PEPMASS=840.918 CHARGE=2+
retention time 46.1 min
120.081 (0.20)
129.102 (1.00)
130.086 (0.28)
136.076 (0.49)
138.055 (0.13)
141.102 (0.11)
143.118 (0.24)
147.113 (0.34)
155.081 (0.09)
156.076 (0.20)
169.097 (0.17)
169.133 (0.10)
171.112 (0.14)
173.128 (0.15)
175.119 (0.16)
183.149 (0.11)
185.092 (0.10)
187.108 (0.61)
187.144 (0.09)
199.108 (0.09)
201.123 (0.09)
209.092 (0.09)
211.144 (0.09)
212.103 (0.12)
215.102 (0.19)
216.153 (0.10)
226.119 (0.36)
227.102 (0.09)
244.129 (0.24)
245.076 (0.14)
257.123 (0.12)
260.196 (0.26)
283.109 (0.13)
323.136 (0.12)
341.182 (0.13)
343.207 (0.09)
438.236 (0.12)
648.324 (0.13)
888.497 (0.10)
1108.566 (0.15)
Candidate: DVDDKGYLDEATVIK (confidence 70%); else none of these (confidence 30%)
Observed mass: 1679.821 Da
Ions assigned: 129.102 [y1-H2O], 130.086 [y1-NH3], 136.076 [imm Y], 147.113 [y1], 187.108 [a2], 215.102 [b2], 260.196 [y2], 888.497 [y8]

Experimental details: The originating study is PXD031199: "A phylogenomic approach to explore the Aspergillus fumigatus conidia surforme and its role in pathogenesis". Conditions of this sample: material: conidial surface peptides (trypsin shaving); medium: potato dextrose agar. Proteins were cut into peptides with trypsin. The instrument was Q Exactive HF.